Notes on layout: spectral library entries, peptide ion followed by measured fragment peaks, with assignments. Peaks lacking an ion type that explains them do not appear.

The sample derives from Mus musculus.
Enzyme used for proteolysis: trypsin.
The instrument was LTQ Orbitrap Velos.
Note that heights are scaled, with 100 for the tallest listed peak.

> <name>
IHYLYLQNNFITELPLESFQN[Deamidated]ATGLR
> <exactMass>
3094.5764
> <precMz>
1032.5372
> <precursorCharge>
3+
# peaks
{110.071, 3} imm H / {120.081, 11} imm F / {136.076, 5} imm Y / {175.119, 5} y(1) / {183.149, 8} internal-LP-CO
{187.145, 3} internal-IT-CO / {197.129, 4} internal-IT-H2O / {211.144, 7} internal-LP / {215.139, 3} internal-IT / {231.098, 5} internal-TE
{242.151, 4} internal-LQ / {251.150, 8} b(2) / {340.187, 6} internal-ELP / {345.226, 3} y(3) / {376.159, 3} internal-NNF
{414.214, 6} b(3) / {446.273, 3} y(4) / {517.310, 14} y(5) / {527.297, 7} b(4) / {580.296, 6} b(9)++
{632.335, 7} y(6) / {645.317, 4} b(10)-NH3++ / {653.830, 7} b(10)++ / {654.335, 11} b(10)++ 13C / {667.339, 13} y(12)++
{690.361, 10} b(5) / {752.394, 4} b(12)-NH3++ / {760.391, 11} y(7) / {803.449, 8} b(6) / {816.916, 2} b(13)-NH3++
{825.416, 3} b(13)++ / {907.462, 8} y(8) / {931.499, 7} b(7) / {994.494, 21} y(9) / {1045.547, 4} b(8)
{1123.535, 18} y(10) / {1159.590, 8} b(9) / {1236.620, 9} y(11) / {1306.659, 11} b(10) / {1315.675, 5} y(12)-H2O
{1316.639, 4} y(12)-NH3 / {1333.675, 100} y(12) / {1419.736, 5} b(11) / {1420.748, 6} b(11) 13C / {1446.759, 6} y(13)
{1447.762, 7} y(13) 13C / {1575.796, 3} y(14) / {1632.823, 2} b(13)-NH3 / {1676.838, 4} y(15)
Match confidence: 99%